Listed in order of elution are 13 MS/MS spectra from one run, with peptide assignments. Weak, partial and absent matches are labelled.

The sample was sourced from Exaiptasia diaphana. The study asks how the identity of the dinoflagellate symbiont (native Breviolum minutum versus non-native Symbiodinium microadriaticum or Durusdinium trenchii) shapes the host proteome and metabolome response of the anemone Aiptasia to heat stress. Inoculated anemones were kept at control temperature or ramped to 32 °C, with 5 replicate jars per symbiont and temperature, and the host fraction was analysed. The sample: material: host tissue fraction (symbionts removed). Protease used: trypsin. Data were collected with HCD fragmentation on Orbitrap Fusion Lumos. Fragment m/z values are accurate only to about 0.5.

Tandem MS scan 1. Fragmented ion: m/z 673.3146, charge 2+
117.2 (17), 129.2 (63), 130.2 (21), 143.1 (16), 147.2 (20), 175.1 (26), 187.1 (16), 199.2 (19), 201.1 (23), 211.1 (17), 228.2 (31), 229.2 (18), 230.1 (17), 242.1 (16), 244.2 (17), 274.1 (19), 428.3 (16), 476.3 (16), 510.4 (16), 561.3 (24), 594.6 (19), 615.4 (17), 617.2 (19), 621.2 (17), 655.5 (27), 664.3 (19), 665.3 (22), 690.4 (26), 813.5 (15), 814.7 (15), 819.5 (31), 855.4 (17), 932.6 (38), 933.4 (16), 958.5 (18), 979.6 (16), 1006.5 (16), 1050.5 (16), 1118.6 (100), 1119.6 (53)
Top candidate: VQGELEEAEE[Carbamidomethyl]R (0.35) / VQGELEEAE[Carbamidomethyl]ER (0.35)
Assignments, assuming the first: [(1118.6, "y9"), (1119.6, "y9 M+1"), (932.6, "y7"), (819.5, "y6"), (228.2, "b2"), (175.1, "y1"), (690.4, "y5"), (561.3, "y4"), (664.3, "parent-H2O^2+"), (211.1, "b2-NH3"), (510.4, "b5-NH3"), (933.4, "y7 M+1")]

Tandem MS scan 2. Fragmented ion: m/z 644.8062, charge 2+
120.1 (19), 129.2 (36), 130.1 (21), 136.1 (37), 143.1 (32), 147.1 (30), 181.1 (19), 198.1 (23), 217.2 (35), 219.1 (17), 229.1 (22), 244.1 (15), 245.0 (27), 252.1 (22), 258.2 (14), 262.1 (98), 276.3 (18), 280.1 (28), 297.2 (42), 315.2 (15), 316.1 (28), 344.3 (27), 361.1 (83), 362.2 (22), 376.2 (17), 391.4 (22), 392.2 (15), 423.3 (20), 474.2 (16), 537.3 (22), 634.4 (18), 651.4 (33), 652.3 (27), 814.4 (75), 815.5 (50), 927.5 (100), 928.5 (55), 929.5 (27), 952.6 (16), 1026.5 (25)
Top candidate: M[Oxidation]NVLYNNFEK at M+1 (0.99)
Modifications: oxidation on M1
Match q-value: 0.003
Residues the ladder does not order: M1-N2
Assignments: [(927.5, "y7"), (262.1, "b2"), (361.1, "b3"), (814.4, "y6"), (928.5, "y7 M+1"), (815.5, "y6 M+1"), (136.1, "immonium Y"), (129.2, "y1-H2O"), (651.4, "y5"), (147.1, "y1"), (245.0, "b2-NH3"), (344.3, "b3-NH3"), (1026.5, "y8"), (362.2, "b3 M+1"), (537.3, "y4"), (423.3, "y3"), (276.3, "y2"), (474.2, "b4"), (244.1, "b2-H2O"), (258.2, "y2-H2O")]

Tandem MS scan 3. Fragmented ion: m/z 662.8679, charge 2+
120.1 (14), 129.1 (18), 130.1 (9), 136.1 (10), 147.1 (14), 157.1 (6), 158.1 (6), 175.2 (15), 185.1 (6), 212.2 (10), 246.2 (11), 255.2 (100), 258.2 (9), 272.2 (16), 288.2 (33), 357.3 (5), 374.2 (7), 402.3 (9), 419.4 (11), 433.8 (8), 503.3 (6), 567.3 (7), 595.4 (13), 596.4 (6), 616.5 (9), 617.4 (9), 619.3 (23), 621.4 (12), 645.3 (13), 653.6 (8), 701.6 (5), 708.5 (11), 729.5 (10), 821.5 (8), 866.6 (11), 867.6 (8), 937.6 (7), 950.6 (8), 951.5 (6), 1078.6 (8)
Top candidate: SGLEAHIIEQVK at M+1 (0.99)
Modifications: none
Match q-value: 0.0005
Residues the ladder does not order: S1-L3
Assignments: [(129.1, "y1-H2O"), (147.1, "y1"), (595.4, "b6"), (866.6, "y7"), (708.5, "b7"), (246.2, "y2"), (729.5, "y6"), (258.2, "b3"), (616.5, "y5"), (1078.6, "b10"), (821.5, "b8"), (950.6, "b9"), (653.6, "parent-H2O^2+"), (433.8, "y7^2+"), (937.6, "y8"), (567.3, "a6"), (374.2, "y3"), (503.3, "y4"), (596.4, "b6 M+1"), (951.5, "b9 M+1"), (357.3, "y3-NH3")]

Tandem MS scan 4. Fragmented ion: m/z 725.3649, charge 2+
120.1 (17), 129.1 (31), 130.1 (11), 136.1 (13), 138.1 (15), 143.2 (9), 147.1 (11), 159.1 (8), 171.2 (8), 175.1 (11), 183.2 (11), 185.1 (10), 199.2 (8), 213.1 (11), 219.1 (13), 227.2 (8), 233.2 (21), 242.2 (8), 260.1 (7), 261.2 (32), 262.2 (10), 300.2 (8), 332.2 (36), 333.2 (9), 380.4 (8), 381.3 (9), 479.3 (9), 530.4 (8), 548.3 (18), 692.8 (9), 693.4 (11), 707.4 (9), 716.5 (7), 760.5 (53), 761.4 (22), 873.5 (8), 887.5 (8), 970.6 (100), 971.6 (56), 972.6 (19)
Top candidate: FLAM[Oxidation]PLPDTSNAR at M+1 (0.99)
Modifications: oxidation on M4
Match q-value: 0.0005
Residues the ladder does not order: F1-L2, P5-L6, P7-D8, T9-A12
Assignments: [(970.6, "y9"), (971.6, "y9 M+1"), (760.5, "y7"), (332.2, "b3"), (261.2, "b2"), (761.4, "y7 M+1"), (233.2, "a2"), (548.3, "y5"), (175.1, "y1"), (479.3, "b4"), (530.4, "y5-H2O")]

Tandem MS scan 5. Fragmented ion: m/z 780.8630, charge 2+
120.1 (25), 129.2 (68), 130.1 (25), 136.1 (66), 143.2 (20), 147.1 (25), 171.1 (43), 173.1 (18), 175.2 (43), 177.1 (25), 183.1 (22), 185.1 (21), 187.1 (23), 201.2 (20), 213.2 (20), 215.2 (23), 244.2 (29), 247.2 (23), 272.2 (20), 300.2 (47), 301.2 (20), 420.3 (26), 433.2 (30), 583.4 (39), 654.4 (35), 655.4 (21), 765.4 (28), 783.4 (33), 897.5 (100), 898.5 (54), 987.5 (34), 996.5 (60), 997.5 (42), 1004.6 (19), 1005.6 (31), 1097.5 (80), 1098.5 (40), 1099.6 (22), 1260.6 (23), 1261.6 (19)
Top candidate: LGEYTVDQAYGGMR at M+1 (0.99)
Modifications: none
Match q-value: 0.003
Residues the ladder does not order: L1-G2, D7-Q8, G11-M13
Assignments: [(897.5, "y8"), (1097.5, "y10"), (136.1, "immonium Y"), (996.5, "y9"), (898.5, "y8 M+1"), (300.2, "b3"), (171.1, "b2"), (175.2, "y1"), (997.5, "y9 M+1"), (1098.5, "y10 M+1"), (583.4, "y5"), (654.4, "y6"), (765.4, "y7-NH3"), (420.3, "y4"), (1260.6, "y11"), (143.2, "a2"), (272.2, "a3"), (1261.6, "y11 M+1")]

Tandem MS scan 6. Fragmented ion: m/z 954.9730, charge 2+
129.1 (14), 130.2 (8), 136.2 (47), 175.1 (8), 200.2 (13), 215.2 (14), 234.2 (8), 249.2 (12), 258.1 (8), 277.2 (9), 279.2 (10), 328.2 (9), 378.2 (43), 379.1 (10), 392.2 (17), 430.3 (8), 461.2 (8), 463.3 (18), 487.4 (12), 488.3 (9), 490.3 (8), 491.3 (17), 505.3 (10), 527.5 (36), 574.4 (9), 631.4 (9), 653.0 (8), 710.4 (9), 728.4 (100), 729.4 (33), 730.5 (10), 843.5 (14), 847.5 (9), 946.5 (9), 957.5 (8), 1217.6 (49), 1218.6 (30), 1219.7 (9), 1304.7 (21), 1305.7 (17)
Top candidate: VDYILSPYNDPGSGPVSK at M+1 (0.99)
Modifications: none
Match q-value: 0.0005
Residues the ladder does not order: V1-D2, P7-Y8, P15-V16, S17-K18
Assignments: [(728.4, "y8"), (1217.6, "y12"), (136.2, "immonium Y"), (378.2, "b3"), (729.4, "y8 M+1"), (1218.6, "y12 M+1"), (1304.7, "y13"), (463.3, "a4"), (1305.7, "y13 M+1"), (491.3, "b4"), (843.5, "y9"), (129.1, "y1-H2O"), (215.2, "b2"), (487.4, "y5"), (379.1, "b3 M+1"), (574.4, "y6"), (847.5, "y16^2+"), (631.4, "y7"), (946.5, "parent-NH3^2+"), (710.4, "y8-H2O"), (234.2, "y2"), (957.5, "y10"), (653.0, "y13^2+"), (430.3, "y4")]

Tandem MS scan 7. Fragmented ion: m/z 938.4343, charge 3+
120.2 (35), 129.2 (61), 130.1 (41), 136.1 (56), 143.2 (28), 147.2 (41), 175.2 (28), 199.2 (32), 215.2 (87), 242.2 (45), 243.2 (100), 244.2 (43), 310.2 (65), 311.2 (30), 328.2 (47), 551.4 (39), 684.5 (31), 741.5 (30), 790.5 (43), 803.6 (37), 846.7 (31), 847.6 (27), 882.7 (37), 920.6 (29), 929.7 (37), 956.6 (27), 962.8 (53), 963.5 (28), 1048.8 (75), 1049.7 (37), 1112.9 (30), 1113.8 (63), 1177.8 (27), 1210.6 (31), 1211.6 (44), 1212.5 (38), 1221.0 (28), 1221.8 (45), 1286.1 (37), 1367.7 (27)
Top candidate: IEESEEGDC[Carbamidomethyl]ALVISDVDREDAGIYK at M+1 (0.99)
Modifications: carbamidomethylation on C9
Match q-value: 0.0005
Residues the ladder does not order: I1-E2, G7-D8, A10-L11, V12-I13, S14-D20, A21-I23
Assignments: [(243.2, "b2"), (215.2, "a2"), (1048.8, "y19^2+"), (310.2, "y2"), (129.2, "y1-H2O"), (136.1, "immonium Y"), (962.8, "y17^2+"), (790.5, "y14^2+"), (147.2, "y1"), (551.4, "y5"), (882.7, "y16^2+"), (1286.1, "y23^2+"), (684.5, "y12^2+"), (1112.9, "y20^2+"), (1221.0, "y22^2+"), (1367.7, "y12"), (1177.8, "y21^2+")]

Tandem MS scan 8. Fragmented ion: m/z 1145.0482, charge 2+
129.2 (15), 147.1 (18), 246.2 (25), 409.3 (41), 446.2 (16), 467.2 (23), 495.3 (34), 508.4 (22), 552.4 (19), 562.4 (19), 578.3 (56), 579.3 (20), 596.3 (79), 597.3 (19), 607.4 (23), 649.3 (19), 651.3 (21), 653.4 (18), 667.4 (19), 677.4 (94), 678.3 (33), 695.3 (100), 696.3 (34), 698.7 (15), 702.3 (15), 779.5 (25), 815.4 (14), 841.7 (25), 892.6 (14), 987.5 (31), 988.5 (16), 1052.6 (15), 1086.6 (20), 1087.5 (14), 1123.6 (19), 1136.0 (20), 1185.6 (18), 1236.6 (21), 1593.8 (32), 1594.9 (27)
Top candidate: DGGQHTVPSEDLC[Carbamidomethyl]IGDVVYVK at M+1 (0.99)
Modifications: carbamidomethylation on C13
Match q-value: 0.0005
Residues the ladder does not order: D1-H5, P8-D11, G15-D16
Assignments: [(695.3, "b7"), (677.4, "b7-H2O"), (596.3, "b6"), (578.3, "b6-H2O"), (409.3, "y3"), (495.3, "b5"), (696.3, "b7 M+1"), (678.3, "b7-H2O M+1"), (1593.8, "y14"), (1594.9, "y14 M+1"), (779.5, "y7"), (246.2, "y2"), (841.7, "b16^2+"), (467.2, "a5"), (607.4, "y5"), (508.4, "y4"), (1236.6, "b12"), (1123.6, "b11"), (562.4, "b11^2+"), (667.4, "a7"), (597.3, "b6 M+1"), (147.1, "y1"), (129.2, "y1-H2O"), (1052.6, "y9"), (892.6, "y8")]

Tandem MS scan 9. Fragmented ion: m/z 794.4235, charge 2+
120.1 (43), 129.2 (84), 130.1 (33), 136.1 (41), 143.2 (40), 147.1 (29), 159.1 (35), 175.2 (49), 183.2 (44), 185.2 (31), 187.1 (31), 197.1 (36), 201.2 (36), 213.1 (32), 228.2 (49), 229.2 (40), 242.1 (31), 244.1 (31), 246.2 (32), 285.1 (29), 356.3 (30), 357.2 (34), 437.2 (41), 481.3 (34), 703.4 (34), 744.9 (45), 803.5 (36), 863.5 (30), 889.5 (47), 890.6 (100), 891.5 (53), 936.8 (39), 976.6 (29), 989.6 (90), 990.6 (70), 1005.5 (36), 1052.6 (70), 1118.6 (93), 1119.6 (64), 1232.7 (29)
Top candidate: GALNLEVSSEVLEAR at M+1 (0.99)
Modifications: none
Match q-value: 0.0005
Residues the ladder does not order: G1-A2, S9-E13
Assignments: [(890.6, "y8"), (1118.6, "y10"), (989.6, "y9"), (129.2, "b2"), (990.6, "y9 M+1"), (1119.6, "y10 M+1"), (891.5, "y8 M+1"), (175.2, "y1"), (228.2, "y2-H2O"), (803.5, "y7"), (246.2, "y2"), (242.1, "b3"), (356.3, "b4")]

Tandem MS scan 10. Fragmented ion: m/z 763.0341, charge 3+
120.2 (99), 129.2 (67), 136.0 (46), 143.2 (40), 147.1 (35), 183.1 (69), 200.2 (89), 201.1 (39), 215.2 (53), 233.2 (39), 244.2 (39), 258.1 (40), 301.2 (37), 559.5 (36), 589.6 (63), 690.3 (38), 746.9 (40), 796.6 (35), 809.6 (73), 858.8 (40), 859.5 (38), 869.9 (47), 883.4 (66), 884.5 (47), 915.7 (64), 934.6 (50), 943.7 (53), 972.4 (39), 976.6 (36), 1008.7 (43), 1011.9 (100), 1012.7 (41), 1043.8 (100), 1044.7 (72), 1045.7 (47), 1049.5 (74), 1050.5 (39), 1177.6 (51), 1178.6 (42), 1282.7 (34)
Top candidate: AQAEM[Oxidation]FVDSIKDFQNELQR at M+2 (0.90)
Modifications: oxidation on M5
Residues the ladder does not order: A1-Q2, A3-E4, D8-I10, F13-R19
Assignments: [(1043.8, "y17^2+"), (120.2, "immonium F"), (200.2, "b2"), (1049.5, "y8"), (589.6, "y9^2+"), (943.7, "y15^2+"), (1177.6, "y9"), (934.6, "y7"), (869.9, "y14^2+"), (1178.6, "y9 M+1"), (746.9, "y12^2+"), (1050.5, "y8 M+1"), (796.6, "y13^2+")]

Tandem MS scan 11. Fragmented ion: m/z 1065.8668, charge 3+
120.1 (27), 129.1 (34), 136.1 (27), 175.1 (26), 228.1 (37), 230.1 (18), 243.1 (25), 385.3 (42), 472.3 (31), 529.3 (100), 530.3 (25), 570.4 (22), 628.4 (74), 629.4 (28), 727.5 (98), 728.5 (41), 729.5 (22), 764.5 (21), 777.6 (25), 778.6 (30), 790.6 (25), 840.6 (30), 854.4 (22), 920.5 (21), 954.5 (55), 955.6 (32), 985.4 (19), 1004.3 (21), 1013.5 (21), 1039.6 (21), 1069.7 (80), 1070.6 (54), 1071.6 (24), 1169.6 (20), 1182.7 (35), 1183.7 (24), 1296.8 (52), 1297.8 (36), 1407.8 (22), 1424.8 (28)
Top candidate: VKVTYADDFEDSDSVVQNLDNIVVGSPLR at M+1 (0.99)
Modifications: none
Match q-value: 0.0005
Residues the ladder does not order: V1-K2, V3-D7, D8-F9, E10-V16, P27-L28
Assignments: [(529.3, "y5"), (727.5, "y7"), (1069.7, "y10"), (628.4, "y6"), (954.5, "y9"), (1070.6, "y10 M+1"), (1296.8, "y12"), (385.3, "y3"), (728.5, "y7 M+1"), (228.1, "b2"), (1297.8, "y12 M+1"), (1182.7, "y11"), (955.6, "y9 M+1"), (472.3, "y4"), (840.6, "y8"), (629.4, "y6 M+1"), (1424.8, "y13"), (120.1, "immonium F"), (136.1, "immonium Y"), (175.1, "y1"), (530.3, "y5 M+1"), (777.6, "b7"), (1183.7, "y11 M+1"), (1407.8, "y13-NH3"), (1039.6, "b9")]

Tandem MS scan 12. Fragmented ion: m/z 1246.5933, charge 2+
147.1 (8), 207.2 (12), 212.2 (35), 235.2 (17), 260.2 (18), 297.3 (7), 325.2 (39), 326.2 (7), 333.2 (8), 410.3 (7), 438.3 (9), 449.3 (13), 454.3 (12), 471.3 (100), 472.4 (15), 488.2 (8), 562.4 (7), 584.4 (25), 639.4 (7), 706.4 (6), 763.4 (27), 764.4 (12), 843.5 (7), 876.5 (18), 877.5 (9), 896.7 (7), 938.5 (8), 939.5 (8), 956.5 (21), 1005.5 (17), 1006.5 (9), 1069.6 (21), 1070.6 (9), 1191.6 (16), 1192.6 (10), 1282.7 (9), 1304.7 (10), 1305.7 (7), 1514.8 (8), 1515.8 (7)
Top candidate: AYVDIDANDPILWEIGGSNDWK at M+1 (0.99)
Modifications: none
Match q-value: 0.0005
Residues the ladder does not order: A1-Y2, V3-D4, I5-D9, P10-I11, G17-D20
Assignments: [(763.4, "y7"), (956.5, "y17-H2O^2+"), (876.5, "y8"), (235.2, "b2"), (1005.5, "y9"), (1191.6, "y10"), (449.3, "b4"), (207.2, "a2"), (764.4, "y7 M+1"), (1192.6, "y10 M+1"), (1304.7, "y11"), (1282.7, "b12-H2O"), (877.5, "y8 M+1"), (1006.5, "y9 M+1"), (333.2, "y2"), (1514.8, "y13"), (147.1, "y1"), (1305.7, "y11 M+1"), (1515.8, "y13 M+1"), (706.4, "y6")]

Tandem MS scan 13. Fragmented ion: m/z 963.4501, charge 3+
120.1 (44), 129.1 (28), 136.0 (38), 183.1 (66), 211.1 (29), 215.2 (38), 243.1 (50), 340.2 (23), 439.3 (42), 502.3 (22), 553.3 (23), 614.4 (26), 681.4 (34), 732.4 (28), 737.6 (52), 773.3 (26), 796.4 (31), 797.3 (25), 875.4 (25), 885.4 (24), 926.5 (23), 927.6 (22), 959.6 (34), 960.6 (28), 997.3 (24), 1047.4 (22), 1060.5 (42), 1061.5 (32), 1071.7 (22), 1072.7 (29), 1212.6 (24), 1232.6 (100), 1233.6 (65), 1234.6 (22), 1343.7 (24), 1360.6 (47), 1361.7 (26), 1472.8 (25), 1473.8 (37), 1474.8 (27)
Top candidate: LEQEFGEYFTALVQGDTYDEIYTR at M+1 (0.90)
Modifications: none
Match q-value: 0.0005
Residues the ladder does not order: L1-E2, Q3-V13, G15-D16, E20-I21, Y22-R24
Assignments: [(1232.6, "y10"), (1233.6, "y10 M+1"), (243.1, "b2"), (1360.6, "y11"), (120.1, "immonium F"), (439.3, "y3"), (1060.5, "y8"), (136.0, "immonium Y"), (215.2, "a2"), (959.6, "y7"), (681.4, "y5"), (1061.5, "y8 M+1"), (796.4, "y6"), (1361.7, "y11 M+1"), (1343.7, "y11-NH3")]